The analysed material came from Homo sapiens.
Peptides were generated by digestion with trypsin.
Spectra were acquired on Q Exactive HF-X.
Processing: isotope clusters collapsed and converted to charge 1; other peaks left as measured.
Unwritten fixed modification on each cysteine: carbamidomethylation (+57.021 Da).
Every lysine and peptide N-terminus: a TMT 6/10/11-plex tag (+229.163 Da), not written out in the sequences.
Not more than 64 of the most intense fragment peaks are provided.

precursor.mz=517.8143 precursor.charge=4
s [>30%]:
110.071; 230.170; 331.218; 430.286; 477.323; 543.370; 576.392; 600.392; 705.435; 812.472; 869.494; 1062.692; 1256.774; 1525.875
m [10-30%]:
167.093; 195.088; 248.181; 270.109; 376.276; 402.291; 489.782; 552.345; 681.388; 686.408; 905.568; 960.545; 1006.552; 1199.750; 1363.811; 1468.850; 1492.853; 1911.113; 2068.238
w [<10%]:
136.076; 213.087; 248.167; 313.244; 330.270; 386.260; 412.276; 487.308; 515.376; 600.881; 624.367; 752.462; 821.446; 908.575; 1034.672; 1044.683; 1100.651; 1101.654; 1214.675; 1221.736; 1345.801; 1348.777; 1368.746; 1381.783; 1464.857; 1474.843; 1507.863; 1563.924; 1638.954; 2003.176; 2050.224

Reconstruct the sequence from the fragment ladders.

The precursor appears at m/z 517.8143 with charge 4+; its neutral mass is 2067.228 Da.

Beginning at water plus a proton (19.018), read the y ions from the C-terminus:
y1 376.276: +357.258 = K(+229.16)
y2 477.323: +101.047 = T
y3 576.392: +99.069 = V
y4 705.435: +129.043 = E
y5 1062.692: +357.257 = K(+229.16)
y6 1199.750: +137.058 = H
y7 1256.774: +57.024 = G
y9 1468.850: +212.076 = a mass that would fit D + P
y10 1525.875: +57.025 = G
y11 1638.954: +113.079 = L/I
Gap from the last y ion to MH+: 429.28 = a mass that would fit L/I + S, or T + V, after taking off the terminal +229.16

Stepping through the b ions from the N-terminus, beginning from a proton (1.007):
b1 331.218: +330.211 = T with the terminal +229.16
b2 430.286: +99.068 = V
b3 543.370: +113.084 = L/I
b4 600.392: +57.022 = G
b6 812.472: +212.080 = a mass that would fit D + P
b7 869.494: +57.022 = G
b8 1006.552: +137.058 = H
b9 1363.811: +357.259 = K(+229.16)
b10 1492.853: +129.042 = E
The gap from the last b ion to the whole peptide (MH+, less water) is 557.37, which corresponds to a gap, left open

From these steps alone: TVLG[gap 212.080]GHKEVTK. Read L as L or I.

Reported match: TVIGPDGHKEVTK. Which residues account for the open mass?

PD weighs 212.080, for the gap of 212.080.
The peptide's calculated mass is 2067.230 Da.

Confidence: 99%
Assigned peaks:
- 110.071: imm(H)
- 167.093: int(GH-CO)
- 195.088: int(GH)
- 213.087: int(PD)
- 230.170: whole tag
- 270.109: int(GPD)
- 331.218: b1
- 376.276: y1
- 402.291: a2
- 412.276: b2-H2O
- 430.286: b2
- 477.323: y2
- 487.308: int(KE)
- 515.376: a3
- 543.370: b3
- 552.345: int(GHK)
- 576.392: y3
- 600.392: b4
- 624.367: int(HKE)
- 681.388: int(GHKE)
- 686.408: y8(2+)
- 705.435: y4
- 812.472: b6
- 869.494: b7
- 1006.552: b8
- 1044.683: y5-H2O
- 1062.692: y5
- 1199.750: y6
- 1256.774: y7
- 1345.801: b9-H2O
- 1363.811: b9
- 1464.857: a10
- 1468.850: y9
- 1474.843: b10-H2O
- 1492.853: b10
- 1507.863: y10-H2O
- 1525.875: y10
- 1638.954: y11
- 2068.238: parent